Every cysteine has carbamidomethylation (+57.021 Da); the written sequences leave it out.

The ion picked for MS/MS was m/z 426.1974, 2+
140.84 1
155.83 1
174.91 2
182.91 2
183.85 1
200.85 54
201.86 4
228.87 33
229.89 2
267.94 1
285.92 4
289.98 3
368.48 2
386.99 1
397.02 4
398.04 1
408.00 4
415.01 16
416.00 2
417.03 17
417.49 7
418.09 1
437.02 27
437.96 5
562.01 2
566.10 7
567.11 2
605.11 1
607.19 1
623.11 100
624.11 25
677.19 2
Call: DLGEFDR (near certain, 99%)
PTMs: none
Molecular formula: C36H54N10O14
Calculated mass: 850.3821 Da
Bond coverage: 5 of 6
Precursor neutral mass: 850.380 Da
Stretches of unproven order: D1-L2
Ion assignments:
174.91  y1
200.85  a2
228.87  b2
285.92  b3
289.98  y2
397.02  b4-18
398.04  b4-18 iso1
415.01  b4
416.00  b4 iso1
417.03  precursor-18^2
437.02  y3
437.96  y3 iso1
562.01  b5
566.10  y4
567.11  y4 iso1
623.11  y5
624.11  y5 iso1

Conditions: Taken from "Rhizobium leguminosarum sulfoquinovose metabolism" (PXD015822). Organism(s): Rhizobium cf. leguminosarum. Experimental condition: material: whole cell lysate; treatment: sulfoquinovose. enzyme=trypsin. Mass spectrometer LTQ Orbitrap Elite, fragmentation CID. Fragment m/z values are accurate only to about 0.5.